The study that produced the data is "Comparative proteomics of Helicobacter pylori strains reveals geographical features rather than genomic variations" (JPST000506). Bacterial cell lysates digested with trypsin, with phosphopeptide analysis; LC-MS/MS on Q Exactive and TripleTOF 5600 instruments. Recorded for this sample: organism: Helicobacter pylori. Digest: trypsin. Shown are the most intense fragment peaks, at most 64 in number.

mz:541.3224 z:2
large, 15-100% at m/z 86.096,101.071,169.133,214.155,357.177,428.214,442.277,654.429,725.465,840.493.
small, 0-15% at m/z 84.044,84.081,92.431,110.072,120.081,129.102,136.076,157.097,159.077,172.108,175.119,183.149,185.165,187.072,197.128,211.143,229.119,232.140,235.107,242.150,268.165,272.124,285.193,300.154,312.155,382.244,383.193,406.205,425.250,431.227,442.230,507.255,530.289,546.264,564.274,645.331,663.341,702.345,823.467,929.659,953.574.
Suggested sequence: [+57.0215]-AIDALVPIGR
Probability correct: 0.75
Alternatives: [+57.0215]-AIDAIVPIGR [0.10]
The sequence fits with Ile and with Leu.
Annotated peaks for the leading candidate: 86.10 imm L/I, 101.07 a1, 159.08 int(DA-CO), 169.13 int(VP-CO), 175.12 y1, 183.15 int(PI-CO), 187.07 int(DA), 197.13 int(VP), 211.14 int(PI), 214.16 a2, 229.12 int(ID), 232.14 y2, 242.15 b2, 268.17 int(PIG), 300.15 int(IDA), 357.18 b3, 425.25 y4-NH3, 428.21 b4, 442.28 y4, 654.43 y6, 725.47 y7, 823.47 y8-NH3, 840.49 y8, 953.57 y9